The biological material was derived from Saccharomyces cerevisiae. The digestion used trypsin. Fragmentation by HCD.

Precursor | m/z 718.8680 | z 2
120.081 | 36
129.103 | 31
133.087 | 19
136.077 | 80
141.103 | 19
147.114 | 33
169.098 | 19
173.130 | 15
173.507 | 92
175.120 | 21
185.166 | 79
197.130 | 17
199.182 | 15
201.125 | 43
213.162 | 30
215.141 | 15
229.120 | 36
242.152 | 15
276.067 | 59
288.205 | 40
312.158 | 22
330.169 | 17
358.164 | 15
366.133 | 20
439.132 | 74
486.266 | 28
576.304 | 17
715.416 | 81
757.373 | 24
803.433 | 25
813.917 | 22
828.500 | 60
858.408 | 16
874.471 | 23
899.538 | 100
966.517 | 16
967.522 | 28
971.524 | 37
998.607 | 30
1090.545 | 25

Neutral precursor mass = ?
Subtract 1.00728 from the m/z and multiply the result by 2: 1435.721 Da.

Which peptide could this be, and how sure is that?
C(cam)DYVALGLVEAAR [confident, 99%]

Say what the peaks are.
175.120 is y1 +R, 715.416 is y7, 828.500 is y8 +L, 899.538 is y9 +A, 998.607 is y10 +V, 276.067 is b2 +C(cam)D, 439.132 is b3 +Y, 242.152 is internal ALG, 136.077 is imm(Y)

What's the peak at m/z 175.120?
The ion at m/z 175.120 is y1, corresponding to the last residue (R), charge 1+.

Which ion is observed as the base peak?
The peak at m/z 899.538 is y9: the last 9 residues (ALGLVEAAR), charge 1+.

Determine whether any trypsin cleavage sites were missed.
No, none.